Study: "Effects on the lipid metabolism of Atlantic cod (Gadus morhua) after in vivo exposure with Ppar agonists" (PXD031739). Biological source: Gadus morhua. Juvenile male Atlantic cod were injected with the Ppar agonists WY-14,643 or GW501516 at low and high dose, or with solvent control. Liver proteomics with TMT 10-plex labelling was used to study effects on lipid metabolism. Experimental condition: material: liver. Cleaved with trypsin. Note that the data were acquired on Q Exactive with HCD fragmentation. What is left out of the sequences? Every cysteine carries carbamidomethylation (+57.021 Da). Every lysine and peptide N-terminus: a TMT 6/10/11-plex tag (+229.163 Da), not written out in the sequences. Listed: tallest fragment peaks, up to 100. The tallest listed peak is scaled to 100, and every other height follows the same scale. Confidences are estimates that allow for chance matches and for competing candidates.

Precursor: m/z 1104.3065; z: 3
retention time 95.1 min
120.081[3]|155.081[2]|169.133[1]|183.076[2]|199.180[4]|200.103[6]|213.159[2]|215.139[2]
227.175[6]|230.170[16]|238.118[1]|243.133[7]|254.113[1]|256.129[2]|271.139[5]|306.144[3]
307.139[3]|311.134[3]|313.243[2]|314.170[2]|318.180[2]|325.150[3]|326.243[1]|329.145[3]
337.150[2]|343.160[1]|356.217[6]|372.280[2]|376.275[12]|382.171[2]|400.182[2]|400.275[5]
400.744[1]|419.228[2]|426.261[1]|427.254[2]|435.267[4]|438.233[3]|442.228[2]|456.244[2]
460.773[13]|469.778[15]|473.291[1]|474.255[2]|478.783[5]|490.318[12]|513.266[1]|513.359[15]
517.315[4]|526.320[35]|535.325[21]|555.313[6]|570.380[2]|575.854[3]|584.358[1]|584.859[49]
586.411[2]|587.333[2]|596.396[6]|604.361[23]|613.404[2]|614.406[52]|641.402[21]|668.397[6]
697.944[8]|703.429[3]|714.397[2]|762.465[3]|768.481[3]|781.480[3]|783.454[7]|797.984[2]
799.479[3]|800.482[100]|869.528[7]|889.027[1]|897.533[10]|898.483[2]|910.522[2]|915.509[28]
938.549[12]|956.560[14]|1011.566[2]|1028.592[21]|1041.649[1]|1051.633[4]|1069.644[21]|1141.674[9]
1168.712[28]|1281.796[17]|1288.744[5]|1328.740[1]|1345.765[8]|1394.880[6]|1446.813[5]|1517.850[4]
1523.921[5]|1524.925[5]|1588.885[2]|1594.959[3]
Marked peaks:
y1 376.275
y2 490.318
y3 604.361
y4 703.429
y5 800.482
y5++ 400.744
y6 915.509
y7 1028.592
y8 1141.674
y9 1288.744
y10 1345.765
y11 1446.813
y12 1517.850
y13 1588.885
b2 400.275
b3 513.359
b4 614.406
b6 768.481
b7 869.528
b8 956.560
b9 1069.644
b10 1168.712
b11 1281.796
b12 1394.880
b13 1523.921
b14 1594.959
y2-NH3 473.291
y3-NH3 587.333
y5-NH3 783.454
y6-NH3 898.483
y7-NH3 1011.566
y10-NH3 1328.740
b4-H2O 596.396
b8-H2O 938.549
b9-H2O 1051.633
a2 372.280
a4 586.411
a9 1041.649
PG internal 155.081
LL-CO internal 199.180
AQ internal 200.103
LV internal 213.159
LT internal 215.139
LL internal 227.175
TPG-H2O internal 238.118
LE internal 243.133
TPG internal 256.129
AQA internal 271.139
TGF internal 306.144
EAQ-H2O internal 311.134
LEA internal 314.170
GFI internal 318.180
LVL internal 326.243
EAQ internal 329.145
PGTS internal 343.160
LLE internal 356.217
EAQA internal 400.182
TGFI internal 419.228
LLEA internal 427.254
LEAQ internal 442.228
PGTSL internal 456.244
PGTSLV internal 555.313
immonium F 120.081
intact tag 230.170
b13 13C 1524.925
Peptide call: GLLTPGTSLVLLEAQAATGFIIDPVNNK
P(correct): 99%
Next best: -
Mods: only the fixed ones
Matched intensity: 70%
Bonds covered: 25 of 27
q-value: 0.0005